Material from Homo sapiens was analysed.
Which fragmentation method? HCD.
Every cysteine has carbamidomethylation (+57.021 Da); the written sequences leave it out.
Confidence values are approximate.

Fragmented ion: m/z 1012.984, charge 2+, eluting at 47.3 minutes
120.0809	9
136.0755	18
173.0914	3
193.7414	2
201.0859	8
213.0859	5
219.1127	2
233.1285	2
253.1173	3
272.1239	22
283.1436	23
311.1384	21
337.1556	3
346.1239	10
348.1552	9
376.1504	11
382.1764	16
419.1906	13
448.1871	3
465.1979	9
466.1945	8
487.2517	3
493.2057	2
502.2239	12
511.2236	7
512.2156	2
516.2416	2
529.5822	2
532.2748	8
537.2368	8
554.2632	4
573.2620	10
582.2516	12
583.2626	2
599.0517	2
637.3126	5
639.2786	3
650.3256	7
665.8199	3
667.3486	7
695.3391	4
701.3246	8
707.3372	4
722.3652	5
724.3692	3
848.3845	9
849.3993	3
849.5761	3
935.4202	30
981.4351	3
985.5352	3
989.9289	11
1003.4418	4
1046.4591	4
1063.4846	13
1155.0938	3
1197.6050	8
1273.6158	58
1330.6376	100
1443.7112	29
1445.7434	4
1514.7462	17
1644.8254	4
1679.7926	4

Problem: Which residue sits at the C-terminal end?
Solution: D, that is, aspartate.

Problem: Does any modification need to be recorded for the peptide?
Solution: Modifications to report: none.

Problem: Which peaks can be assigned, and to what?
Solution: 120.08 = F immonium | 136.08 = Y immonium | 173.09 = int AE-CO | 201.09 = int AE | 213.09 = int PD | 219.11 = int FA | 272.12 = int AEA | 283.14 = a2 | 311.14 = b2 | 346.12 = y3 | 348.16 = int FAE | 382.18 = b3 | 419.19 = int FAEA | 493.21 = b4-H2O | 502.22 = y4 | 511.22 = b4 | 554.26 = a5 | 573.26 = y5 | 582.25 = b5 | 637.31 = y11++ | 665.82 = y12++ | 667.35 = a6 | 695.34 = b6 | 701.32 = y6 | 722.37 = y13++ | 848.38 = y7 | 935.42 = y8 | 1046.46 = y9-NH3 | 1063.48 = y9 | 1273.62 = y11 | 1330.64 = y12 | 1443.71 = y13 | 1514.75 = y14

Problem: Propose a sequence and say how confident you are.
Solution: YFAEALGPLQSFQARPDD, probability 99%

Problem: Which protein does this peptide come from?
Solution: Sulfotransferase 1A1 (SULT1A1, P50225), residues 23 to 40 (other genes whose proteins hold it: 3).

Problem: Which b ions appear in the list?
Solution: b2, b3, b4, b5 and b6.

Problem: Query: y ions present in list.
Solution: y3, y4, y5, y6, y7, y8, y9, y11, y12, y13 and y14.

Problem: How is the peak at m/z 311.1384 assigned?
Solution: Ion b2 is the peak at m/z 311.1384: the first 2 residues (YF), charge 1+.